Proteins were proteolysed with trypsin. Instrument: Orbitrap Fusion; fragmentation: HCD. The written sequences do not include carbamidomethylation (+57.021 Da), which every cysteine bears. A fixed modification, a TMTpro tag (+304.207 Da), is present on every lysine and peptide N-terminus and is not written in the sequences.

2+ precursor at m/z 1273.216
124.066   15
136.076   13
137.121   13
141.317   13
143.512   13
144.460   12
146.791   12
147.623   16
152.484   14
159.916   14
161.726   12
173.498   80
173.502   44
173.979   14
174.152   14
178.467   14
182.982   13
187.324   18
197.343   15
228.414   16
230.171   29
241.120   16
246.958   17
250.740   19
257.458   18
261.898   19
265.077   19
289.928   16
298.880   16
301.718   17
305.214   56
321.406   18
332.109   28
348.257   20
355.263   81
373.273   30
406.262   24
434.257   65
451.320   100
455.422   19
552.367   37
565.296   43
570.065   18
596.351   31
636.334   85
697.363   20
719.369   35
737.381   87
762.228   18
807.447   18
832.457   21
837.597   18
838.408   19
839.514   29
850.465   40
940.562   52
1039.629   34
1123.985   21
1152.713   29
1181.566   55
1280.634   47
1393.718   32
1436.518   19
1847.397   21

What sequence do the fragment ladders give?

Converting the precursor at m/z 1273.216 (2+) to neutral mass gives 2544.417 Da.

Beginning at water plus a proton (19.018), read the y ions from the C-terminus:
y1 451.320: +432.302 = K(+304.21)
y2 552.367: +101.047 = T
y ion 839.514: +287.147 = maybe M + R; order not shown
y ion 940.562: +101.048 = T
y ion 1039.629: +99.067 = V
y ion 1152.713: +113.084 = L/I
Gap from the last y ion to MH+: 1392.71 = a gap, left open

Here is the b series, read from the N-terminus and starting from a proton (1.007):
b1 434.257: +433.250 = E with the terminal +304.21
b2 565.296: +131.039 = M
b3 636.334: +71.038 = A
b4 737.381: +101.047 = T
b5 850.465: +113.084 = L/I
b ion 1181.566: +331.101 = a gap, left open
b ion 1280.634: +99.068 = V
b ion 1393.718: +113.084 = L/I

Sequence with mass gaps: EMATL<gap 331.101>VLLVT<gap 287.147>TK. L = Leu or Ile.

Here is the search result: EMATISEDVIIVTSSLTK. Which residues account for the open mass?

SED weighs 331.102, for the gap of 331.101.
SSL weighs 287.148, for the gap of 287.147.
Calculated mass 2544.422 Da; observed 2544.417 Da.

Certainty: 0.99
Fragment annotation: 305.214 -> intact tag | 332.109 -> int SED | 406.262 -> a1 | 434.257 -> b1 | 451.320 -> y1 | 552.367 -> y2 | 565.296 -> b2 | 636.334 -> b3 | 719.369 -> b4-H2O | 737.381 -> b4 | 832.457 -> b5-H2O | 839.514 -> y5 | 850.465 -> b5 | 940.562 -> y6 | 1039.629 -> y7 | 1152.713 -> y8 | 1181.566 -> b8 | 1280.634 -> b9 | 1393.718 -> b10